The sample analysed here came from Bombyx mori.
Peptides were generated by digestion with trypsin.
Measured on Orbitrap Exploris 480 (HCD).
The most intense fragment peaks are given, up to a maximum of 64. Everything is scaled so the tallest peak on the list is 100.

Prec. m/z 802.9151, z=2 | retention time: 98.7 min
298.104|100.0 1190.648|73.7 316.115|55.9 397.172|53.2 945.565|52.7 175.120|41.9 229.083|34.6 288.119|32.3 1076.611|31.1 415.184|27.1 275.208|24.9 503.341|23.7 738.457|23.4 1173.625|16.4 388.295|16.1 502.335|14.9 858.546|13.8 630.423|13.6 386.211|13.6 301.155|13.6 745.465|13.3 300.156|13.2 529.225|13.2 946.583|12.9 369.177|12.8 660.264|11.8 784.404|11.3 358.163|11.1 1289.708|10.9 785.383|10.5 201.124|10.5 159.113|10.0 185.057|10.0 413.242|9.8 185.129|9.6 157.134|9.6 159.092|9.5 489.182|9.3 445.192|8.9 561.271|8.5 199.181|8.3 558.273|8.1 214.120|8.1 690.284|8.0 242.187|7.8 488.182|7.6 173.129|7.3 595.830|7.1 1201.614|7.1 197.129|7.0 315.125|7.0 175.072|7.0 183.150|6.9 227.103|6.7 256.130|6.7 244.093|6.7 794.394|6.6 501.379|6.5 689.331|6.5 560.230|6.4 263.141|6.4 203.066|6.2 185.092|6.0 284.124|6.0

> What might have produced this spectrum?
(ac)-ADSVNMSLDEIIKK
Certainty: almost certain, 99%

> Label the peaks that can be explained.
m/z 298.104: b3-H2O
m/z 1190.648: y10
m/z 316.115: b3
m/z 397.172: b4-H2O
m/z 945.565: y8
m/z 229.083: b2
m/z 288.119: a3
m/z 1076.611: y9
m/z 415.184: b4
m/z 275.208: y2
m/z 1173.625: y10-NH3
m/z 388.295: y3
m/z 858.546: y7
m/z 630.423: y5
m/z 529.225: b5
m/z 660.264: b6
m/z 358.163: internal-LDE
m/z 1289.708: y11
m/z 201.124: internal-SL
m/z 185.057: internal-DS-H2O
m/z 445.192: internal-SLDE
m/z 214.120: internal-VN
m/z 242.187: internal-IK
m/z 173.129: internal-SL-CO
m/z 595.830: y10++
m/z 175.072: internal-DS-CO
m/z 794.394: precursor-NH3++
m/z 501.379: y4
m/z 203.066: internal-DS

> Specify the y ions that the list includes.
y2, y3, y4, y5, y7, y8, y9, y10 and y11.

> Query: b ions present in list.
b2, b3, b4, b5 and b6.

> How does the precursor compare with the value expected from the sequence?
The calculated m/z comes out at 802.9136, for an error of +1.8 ppm.

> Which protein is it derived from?
Uncharacterized protein (A0A8R2M196), residues 2 to 15.